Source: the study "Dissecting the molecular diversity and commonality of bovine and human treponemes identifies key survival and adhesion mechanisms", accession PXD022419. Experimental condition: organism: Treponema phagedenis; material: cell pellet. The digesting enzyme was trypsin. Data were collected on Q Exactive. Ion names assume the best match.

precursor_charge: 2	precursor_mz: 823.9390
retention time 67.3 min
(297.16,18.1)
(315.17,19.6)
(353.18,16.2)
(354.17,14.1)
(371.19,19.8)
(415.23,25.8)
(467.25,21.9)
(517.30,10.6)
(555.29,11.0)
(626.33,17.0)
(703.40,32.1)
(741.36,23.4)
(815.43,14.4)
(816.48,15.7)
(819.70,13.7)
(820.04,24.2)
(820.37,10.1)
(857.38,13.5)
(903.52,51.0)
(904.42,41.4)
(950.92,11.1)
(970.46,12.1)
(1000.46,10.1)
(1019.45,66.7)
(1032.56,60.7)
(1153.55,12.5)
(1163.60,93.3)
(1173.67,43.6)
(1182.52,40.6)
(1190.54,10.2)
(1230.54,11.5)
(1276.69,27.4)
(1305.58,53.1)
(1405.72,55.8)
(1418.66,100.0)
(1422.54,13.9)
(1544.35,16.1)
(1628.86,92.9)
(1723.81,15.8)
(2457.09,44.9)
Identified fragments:
353.18: b3-H2O
354.17: b3-NH3
371.19: b3
467.25: b4-NH3
517.30: y5
703.40: y7
815.43: parent-NH3++
816.48: y8
903.52: y9
1032.56: y10
1163.60: y11
1276.69: y12
1405.72: y13
Possible identities:
1. QIEIMESISVADLAK (high)
Modifications: none
Molecular formula: C71H123N17O25S
Intensity explained: 36%
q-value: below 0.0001
Protein: Translation initiation factor IF-2 (infB, A0AAE6IRQ9)
Neutral mass: 1645.863 Da